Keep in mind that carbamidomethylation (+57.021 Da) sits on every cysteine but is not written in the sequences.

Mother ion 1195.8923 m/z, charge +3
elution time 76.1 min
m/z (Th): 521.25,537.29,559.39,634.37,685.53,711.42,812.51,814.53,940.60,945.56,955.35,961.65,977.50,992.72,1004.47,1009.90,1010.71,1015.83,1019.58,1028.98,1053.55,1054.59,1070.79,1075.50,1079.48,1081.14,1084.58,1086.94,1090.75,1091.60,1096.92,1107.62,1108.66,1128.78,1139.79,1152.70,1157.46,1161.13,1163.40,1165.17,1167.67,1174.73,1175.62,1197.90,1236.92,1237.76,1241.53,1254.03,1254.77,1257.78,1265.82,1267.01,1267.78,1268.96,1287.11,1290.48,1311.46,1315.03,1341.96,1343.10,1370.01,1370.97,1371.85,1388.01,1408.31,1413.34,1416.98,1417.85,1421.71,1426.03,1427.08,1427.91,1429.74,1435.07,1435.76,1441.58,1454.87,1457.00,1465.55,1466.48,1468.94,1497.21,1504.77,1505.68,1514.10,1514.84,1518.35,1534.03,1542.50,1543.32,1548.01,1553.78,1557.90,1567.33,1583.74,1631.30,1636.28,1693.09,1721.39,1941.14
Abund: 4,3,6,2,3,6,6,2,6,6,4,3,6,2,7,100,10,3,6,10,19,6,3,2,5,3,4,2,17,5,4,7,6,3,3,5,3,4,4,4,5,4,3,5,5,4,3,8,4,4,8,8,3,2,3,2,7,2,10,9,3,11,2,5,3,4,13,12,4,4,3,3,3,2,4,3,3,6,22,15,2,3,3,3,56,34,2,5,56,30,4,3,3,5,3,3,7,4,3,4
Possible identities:
1) SLDWGPPPDDIPEEERDNEELVLQTWAFCK - 0.99
Modified residues: only the fixed ones
Elemental formula: C159H233N39O54S
Monoisotopic mass: 3584.6406 Da
Precursor error: +4.0 ppm
Matched intensity: 43%
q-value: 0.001
Source protein: Protein phosphatase (Tb03.30P12.1240, Q57Z96)
Fragment ions:
mz,ion
1009.90,y25+++
1514.10,y25++
1542.50,y26++
1465.55,y24++
1053.55,y8
1090.75,y27+++
1416.98,y23++
1028.98,y26+++
1019.58,y16++
812.51,y6
1054.59,y8 isotope
559.39,b5
711.42,y5
1290.48,b12

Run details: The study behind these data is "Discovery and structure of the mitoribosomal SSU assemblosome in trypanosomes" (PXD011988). Taxonomy: Trypanosoma brucei brucei TREU927. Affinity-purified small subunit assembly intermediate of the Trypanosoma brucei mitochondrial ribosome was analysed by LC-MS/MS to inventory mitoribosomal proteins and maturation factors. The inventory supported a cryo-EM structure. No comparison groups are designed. Sample details: strain: TREU927; material: affinity-purified mitoribosomal small subunit assembly intermediate. Digestion of the proteins employed trypsin. The data come from LTQ Orbitrap Elite. Expect fragment mass errors of up to 0.5 m/z.